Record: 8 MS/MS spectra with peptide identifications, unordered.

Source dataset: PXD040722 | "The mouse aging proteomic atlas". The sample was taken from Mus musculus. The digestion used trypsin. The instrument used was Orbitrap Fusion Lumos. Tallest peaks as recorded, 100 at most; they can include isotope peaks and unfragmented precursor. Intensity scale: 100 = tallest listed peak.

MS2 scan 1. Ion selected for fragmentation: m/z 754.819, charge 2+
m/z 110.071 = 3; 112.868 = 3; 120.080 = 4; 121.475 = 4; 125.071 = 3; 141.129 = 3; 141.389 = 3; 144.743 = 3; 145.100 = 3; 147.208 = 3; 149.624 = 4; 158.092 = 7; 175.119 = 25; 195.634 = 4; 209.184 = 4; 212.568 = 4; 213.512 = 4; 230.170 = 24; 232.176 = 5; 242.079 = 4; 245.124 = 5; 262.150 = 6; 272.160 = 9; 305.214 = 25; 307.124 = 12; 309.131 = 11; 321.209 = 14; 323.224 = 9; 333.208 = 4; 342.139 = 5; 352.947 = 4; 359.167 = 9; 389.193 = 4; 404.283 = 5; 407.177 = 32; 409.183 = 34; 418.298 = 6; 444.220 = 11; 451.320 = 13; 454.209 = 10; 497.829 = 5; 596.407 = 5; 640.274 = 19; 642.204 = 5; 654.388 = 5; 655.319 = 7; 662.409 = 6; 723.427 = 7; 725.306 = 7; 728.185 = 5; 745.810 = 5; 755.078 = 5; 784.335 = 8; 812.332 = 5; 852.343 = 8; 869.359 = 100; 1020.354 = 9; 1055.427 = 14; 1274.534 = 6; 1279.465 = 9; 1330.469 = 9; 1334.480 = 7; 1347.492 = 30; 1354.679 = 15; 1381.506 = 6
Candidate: [+304.2071]-C[+45.9877]ADGSSC[+45.9877]INSR 90%
Organism: Mus musculus
Peak assignments:
175.119: y1
262.150: y2
725.306: y6
812.332: y7
869.359: y8
1055.427: y10
454.209: b1
640.274: b3
784.335: b5
1020.354: b7
158.092: y1-NH3
245.124: y2-NH3
359.167: y3-NH3
852.343: y8-NH3
745.810: precursor-H2O^2
305.214: cleaved tag

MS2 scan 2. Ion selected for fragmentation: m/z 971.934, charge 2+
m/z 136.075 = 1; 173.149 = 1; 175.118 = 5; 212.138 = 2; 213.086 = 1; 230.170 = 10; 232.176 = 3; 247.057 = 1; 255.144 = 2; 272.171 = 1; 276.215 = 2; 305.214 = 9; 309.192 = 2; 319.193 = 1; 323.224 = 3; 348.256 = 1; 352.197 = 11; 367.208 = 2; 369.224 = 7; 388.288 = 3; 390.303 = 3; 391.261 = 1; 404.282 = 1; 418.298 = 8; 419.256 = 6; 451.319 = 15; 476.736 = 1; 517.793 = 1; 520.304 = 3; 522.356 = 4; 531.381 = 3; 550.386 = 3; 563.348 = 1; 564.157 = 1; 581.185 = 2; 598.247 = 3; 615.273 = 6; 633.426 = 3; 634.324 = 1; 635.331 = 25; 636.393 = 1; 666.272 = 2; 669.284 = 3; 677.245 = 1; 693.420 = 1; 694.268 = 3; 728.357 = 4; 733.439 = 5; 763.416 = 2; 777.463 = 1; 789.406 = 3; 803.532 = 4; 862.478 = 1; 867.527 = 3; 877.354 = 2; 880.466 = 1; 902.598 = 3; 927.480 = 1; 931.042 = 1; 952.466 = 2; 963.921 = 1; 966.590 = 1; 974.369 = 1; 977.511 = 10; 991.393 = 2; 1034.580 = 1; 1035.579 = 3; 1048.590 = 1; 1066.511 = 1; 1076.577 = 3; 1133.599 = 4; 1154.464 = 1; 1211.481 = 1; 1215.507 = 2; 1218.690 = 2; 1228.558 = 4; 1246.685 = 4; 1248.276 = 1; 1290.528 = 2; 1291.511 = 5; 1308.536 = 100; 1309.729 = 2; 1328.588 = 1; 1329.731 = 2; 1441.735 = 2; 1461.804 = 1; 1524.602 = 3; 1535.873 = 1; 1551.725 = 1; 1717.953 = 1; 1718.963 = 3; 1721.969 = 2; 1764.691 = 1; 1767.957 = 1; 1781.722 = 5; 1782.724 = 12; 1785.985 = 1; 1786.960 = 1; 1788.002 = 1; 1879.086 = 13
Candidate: [+304.2071]-NTDPGYNC[+45.9877]LPC[+45.9877]PPR 90%
Organism: Mus musculus
Peak assignments:
175.118: y1
272.171: y2
369.224: y3
615.273: y5
728.357: y6
877.354: y7
991.393: y8
1154.464: y9
1211.481: y10
1308.536: y11
1524.602: y13
419.256: b1
520.304: b2
635.331: b3
789.406: b5
952.466: b6
1066.511: b7
1215.507: b8
1328.588: b9
255.144: y2-NH3
352.197: y3-NH3
598.247: y5-NH3
974.369: y8-NH3
1291.511: y11-NH3
391.261: a1
213.086: int(DP)
247.057: int(PC[+45.9877])
581.185: int(PGYNC[+45.9877])
694.268: int(PGYNC[+45.9877]L)
136.075: imm(Y)
305.214: cleaved tag

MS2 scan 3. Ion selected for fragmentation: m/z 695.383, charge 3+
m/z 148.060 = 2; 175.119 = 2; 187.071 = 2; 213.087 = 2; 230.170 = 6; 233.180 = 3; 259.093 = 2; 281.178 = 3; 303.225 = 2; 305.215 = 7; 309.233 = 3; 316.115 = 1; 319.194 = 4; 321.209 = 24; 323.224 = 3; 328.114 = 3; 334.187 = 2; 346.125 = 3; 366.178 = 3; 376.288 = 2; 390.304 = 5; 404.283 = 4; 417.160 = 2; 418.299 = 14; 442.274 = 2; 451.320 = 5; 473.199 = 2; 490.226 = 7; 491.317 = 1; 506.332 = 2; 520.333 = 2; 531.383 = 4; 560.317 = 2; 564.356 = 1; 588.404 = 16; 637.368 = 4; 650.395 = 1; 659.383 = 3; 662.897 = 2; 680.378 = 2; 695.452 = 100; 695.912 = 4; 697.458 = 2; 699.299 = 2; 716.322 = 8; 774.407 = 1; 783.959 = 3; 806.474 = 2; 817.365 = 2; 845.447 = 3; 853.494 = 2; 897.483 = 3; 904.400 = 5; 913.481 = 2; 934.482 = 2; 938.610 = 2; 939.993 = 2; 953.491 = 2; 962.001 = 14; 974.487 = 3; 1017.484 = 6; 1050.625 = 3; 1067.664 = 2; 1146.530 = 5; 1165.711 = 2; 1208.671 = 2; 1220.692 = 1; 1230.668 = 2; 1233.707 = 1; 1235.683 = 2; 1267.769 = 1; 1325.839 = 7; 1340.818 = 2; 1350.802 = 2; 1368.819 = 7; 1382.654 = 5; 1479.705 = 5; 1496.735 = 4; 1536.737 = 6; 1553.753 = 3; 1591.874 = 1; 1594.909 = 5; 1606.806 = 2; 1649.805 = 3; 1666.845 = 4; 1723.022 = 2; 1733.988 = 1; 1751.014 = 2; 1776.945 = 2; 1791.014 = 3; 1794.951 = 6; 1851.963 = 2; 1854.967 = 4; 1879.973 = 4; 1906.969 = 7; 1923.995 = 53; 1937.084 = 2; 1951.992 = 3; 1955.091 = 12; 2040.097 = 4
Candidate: [+304.2071]-LLGPPRELSTPERGEE 99%
Modifications: a TMTpro tag on the N-terminus; Explained intensity: 29%; Organism: Mus musculus
Peak assignments:
148.060: y1
490.226: y4
716.322: y6
817.365: y7
904.400: y8
1017.484: y9
1146.530: y10
1496.735: y13
1553.753: y14
1666.845: y15
418.299: b1
531.383: b2
588.404: b3
938.610: b6
1267.769: b9
1368.819: b10
1594.909: b12
1751.014: b13
1937.084: b15
259.093: y2-H2O
316.115: y3-H2O
473.199: y4-NH3
699.299: y6-NH3
1382.654: y12-NH3
1479.705: y13-NH3
1536.737: y14-NH3
1649.805: y15-NH3
1050.625: b7-NH3
1350.802: b10-H2O
1733.988: b13-NH3
1791.014: b14-NH3
390.304: a1
1340.818: a10
1723.022: a13
305.215: cleaved tag

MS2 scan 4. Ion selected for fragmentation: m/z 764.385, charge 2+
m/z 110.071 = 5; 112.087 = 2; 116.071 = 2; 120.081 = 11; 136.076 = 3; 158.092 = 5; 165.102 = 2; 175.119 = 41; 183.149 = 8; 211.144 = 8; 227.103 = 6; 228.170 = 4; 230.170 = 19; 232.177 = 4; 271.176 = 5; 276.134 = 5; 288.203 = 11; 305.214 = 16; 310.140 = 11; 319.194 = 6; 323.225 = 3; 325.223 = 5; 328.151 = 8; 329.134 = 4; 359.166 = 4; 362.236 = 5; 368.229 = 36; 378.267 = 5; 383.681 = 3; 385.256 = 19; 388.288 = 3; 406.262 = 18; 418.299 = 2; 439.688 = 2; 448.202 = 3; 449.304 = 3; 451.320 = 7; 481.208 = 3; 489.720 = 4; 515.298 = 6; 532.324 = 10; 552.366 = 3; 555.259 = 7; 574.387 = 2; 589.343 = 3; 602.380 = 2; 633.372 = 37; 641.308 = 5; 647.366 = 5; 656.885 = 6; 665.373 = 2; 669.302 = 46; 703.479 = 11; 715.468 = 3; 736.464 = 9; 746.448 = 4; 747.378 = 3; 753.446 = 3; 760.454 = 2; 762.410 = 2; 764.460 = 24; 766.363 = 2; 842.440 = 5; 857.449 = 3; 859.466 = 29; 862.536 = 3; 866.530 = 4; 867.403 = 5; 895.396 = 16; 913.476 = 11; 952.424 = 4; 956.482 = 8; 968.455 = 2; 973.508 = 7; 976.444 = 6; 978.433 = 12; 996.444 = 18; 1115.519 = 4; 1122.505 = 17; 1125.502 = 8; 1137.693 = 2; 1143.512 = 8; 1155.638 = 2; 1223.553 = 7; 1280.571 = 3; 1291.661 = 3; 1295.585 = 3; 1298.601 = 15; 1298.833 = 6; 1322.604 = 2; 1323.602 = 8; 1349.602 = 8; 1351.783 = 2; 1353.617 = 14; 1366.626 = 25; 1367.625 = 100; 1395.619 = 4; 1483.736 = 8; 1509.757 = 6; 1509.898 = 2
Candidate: [+304.2071]-TC[+45.9877]NPETFPLR 90%
Organism: Mus musculus
Peak assignments:
175.119: y1
288.203: y2
385.256: y3
532.324: y4
633.372: y5
762.410: y6
859.466: y7
973.508: y8
1122.505: y9
406.262: b1
555.259: b2
669.302: b3
895.396: b5
996.444: b6
1143.512: b7
158.092: y1-NH3
271.176: y2-NH3
368.229: y3-NH3
515.298: y4-NH3
842.440: y7-NH3
956.482: y8-NH3
978.433: b6-H2O
1125.502: b7-H2O
378.267: a1
641.308: a3
867.403: a5
968.455: a6
1115.519: a7
183.149: int(PL-CO)
211.144: int(PL)
227.103: int(PE)
310.140: int(PET-H2O)
328.151: int(PET)
112.087: imm(R-NH3)
120.081: imm(F)
305.214: cleaved tag

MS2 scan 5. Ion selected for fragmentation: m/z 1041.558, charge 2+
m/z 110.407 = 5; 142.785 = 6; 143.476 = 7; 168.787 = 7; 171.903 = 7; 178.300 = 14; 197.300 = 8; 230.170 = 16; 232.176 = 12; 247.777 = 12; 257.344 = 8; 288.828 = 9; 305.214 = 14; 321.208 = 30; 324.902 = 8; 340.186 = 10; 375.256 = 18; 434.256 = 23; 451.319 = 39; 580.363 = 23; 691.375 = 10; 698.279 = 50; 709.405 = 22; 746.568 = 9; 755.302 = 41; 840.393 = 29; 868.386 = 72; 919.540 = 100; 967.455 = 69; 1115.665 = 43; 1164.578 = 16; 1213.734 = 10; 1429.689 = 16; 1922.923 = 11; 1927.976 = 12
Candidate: [+304.2071]-EC[+45.9877]DGIVPVPLEEK[+304.2071] 90%
Organism: Mus musculus
Peak assignments:
451.319: y1
580.363: y2
709.405: y3
919.540: y5
1115.665: y7
434.256: b1
698.279: b3
755.302: b4
868.386: b5
967.455: b6
840.393: a5
340.186: int(PLE)
305.214: cleaved tag

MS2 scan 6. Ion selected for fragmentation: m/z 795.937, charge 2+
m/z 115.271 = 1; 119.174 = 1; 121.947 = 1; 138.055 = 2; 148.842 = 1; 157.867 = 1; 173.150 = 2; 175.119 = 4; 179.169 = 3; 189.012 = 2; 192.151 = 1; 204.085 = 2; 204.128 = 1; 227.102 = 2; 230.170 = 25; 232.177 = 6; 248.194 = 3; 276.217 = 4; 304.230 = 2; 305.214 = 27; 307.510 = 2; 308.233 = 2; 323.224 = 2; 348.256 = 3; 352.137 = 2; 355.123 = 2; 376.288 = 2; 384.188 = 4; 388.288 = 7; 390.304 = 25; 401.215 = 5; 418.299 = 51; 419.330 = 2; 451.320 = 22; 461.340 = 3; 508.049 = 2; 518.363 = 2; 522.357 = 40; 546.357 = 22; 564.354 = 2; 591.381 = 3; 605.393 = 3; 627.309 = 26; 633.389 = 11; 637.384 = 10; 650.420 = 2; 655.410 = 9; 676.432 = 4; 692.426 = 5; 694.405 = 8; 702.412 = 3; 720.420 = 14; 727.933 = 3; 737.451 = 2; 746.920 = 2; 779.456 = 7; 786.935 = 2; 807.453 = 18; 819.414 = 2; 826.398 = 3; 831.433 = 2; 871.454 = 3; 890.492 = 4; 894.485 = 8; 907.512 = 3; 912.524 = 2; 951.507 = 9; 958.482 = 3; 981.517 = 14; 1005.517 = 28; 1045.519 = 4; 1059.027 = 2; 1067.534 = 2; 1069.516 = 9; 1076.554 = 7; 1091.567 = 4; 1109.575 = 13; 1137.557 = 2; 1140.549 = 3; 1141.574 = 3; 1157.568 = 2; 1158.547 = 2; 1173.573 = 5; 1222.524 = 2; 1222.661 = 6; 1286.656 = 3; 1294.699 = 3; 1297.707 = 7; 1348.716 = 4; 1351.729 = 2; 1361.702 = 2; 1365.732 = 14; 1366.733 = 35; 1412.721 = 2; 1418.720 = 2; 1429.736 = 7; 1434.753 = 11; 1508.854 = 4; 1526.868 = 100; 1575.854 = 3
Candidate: [+304.2071]-IQSSSM[+15.9949]DAK[+304.2071] 99%
Modifications: a TMTpro tag on the N-terminus, oxidation on M6 and a TMTpro tag on K9; Explained intensity: 47%; Organism: Mus musculus
Peak assignments:
451.320: y1
522.357: y2
637.384: y3
871.454: y5
958.482: y6
1045.519: y7
1173.573: y8
418.299: b1
546.357: b2
633.389: b3
720.420: b4
807.453: b5
1069.516: b7
1140.549: b8
894.485: y6-CH4SO
981.517: y7-CH4SO
1109.575: y8-CH4SO
702.412: b4-H2O
890.492: b6-CH4SO
1005.517: b7-CH4SO
1076.554: b8-CH4SO
390.304: a1
518.363: a2
605.393: a3
692.426: a4
779.456: a5
786.935: precursor-H2O^2
305.214: cleaved tag

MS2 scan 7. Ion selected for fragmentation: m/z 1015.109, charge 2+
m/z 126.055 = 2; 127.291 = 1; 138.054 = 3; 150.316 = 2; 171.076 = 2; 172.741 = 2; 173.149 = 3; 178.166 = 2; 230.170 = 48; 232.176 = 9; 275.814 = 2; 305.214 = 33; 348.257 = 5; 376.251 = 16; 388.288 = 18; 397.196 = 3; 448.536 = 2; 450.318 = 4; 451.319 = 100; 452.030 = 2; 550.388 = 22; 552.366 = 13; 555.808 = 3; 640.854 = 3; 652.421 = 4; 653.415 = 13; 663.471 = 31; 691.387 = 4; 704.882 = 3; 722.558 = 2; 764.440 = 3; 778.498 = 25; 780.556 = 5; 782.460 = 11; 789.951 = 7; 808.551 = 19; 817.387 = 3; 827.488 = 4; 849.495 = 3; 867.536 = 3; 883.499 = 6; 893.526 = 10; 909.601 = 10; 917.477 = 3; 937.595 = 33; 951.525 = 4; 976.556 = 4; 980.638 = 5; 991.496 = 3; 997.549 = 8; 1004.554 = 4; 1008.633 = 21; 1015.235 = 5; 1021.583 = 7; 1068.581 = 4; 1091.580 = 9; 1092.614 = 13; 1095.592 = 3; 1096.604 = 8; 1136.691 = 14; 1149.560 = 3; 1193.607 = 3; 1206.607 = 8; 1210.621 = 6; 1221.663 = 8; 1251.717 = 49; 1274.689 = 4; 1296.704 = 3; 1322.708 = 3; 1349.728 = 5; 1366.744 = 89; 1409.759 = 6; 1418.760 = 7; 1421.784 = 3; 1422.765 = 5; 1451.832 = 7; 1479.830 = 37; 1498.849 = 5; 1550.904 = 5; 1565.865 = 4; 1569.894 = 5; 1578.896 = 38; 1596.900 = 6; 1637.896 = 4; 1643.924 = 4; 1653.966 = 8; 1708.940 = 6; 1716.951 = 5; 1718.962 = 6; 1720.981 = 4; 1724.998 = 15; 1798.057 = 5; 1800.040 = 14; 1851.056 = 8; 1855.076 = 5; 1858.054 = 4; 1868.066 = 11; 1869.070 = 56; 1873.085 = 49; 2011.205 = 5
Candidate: [+304.2071]-AK[+304.2071]EAQDDLVK[+304.2071] 99%
Modifications: a TMTpro tag on the N-terminus, a TMTpro tag on K2 and a TMTpro tag on K10; Explained intensity: 55%; Organism: Mus musculus
Peak assignments:
451.319: y1
550.388: y2
663.471: y3
778.498: y4
893.526: y5
1021.583: y6
1092.614: y7
1221.663: y8
1653.966: y9
827.488: y9^2
376.251: b1
808.551: b2
937.595: b3
1008.633: b4
1136.691: b5
1251.717: b6
1366.744: b7
1479.830: b8
1578.896: b9
789.951: b9^2
1004.554: y6-NH3
1349.728: b7-NH3
348.257: a1
780.556: a2
909.601: a3
980.638: a4
1451.832: a8
1550.904: a9
305.214: cleaved tag

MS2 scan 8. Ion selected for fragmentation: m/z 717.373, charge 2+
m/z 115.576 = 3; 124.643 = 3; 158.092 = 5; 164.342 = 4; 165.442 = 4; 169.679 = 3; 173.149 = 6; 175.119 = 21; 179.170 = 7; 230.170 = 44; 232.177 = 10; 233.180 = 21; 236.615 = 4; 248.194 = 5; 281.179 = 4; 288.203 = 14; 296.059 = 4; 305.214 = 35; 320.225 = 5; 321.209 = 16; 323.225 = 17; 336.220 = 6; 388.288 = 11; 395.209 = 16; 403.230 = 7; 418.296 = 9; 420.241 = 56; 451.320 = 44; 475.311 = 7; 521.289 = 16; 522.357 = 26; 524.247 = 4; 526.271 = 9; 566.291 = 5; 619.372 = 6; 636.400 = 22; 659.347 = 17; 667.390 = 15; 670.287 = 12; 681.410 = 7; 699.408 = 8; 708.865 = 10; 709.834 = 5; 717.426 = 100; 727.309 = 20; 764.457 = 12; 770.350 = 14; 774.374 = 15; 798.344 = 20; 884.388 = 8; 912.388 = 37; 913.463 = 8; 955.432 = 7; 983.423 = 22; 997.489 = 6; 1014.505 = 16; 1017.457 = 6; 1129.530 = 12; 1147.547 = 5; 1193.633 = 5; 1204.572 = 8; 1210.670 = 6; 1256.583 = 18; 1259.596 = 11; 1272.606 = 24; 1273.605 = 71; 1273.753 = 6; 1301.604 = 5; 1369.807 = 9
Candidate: [+304.2071]-DTC[+45.9877]GANAK[+304.2071] 90%
Organism: Mus musculus
Peak assignments:
451.320: y1
522.357: y2
636.400: y3
764.457: y5
913.463: y6
1014.505: y7
420.241: b1
521.289: b2
670.287: b3
727.309: b4
798.344: b5
912.388: b6
983.423: b7
619.372: y3-NH3
770.350: a5
884.388: a6
955.432: a7
708.865: precursor-NH3^2
305.214: cleaved tag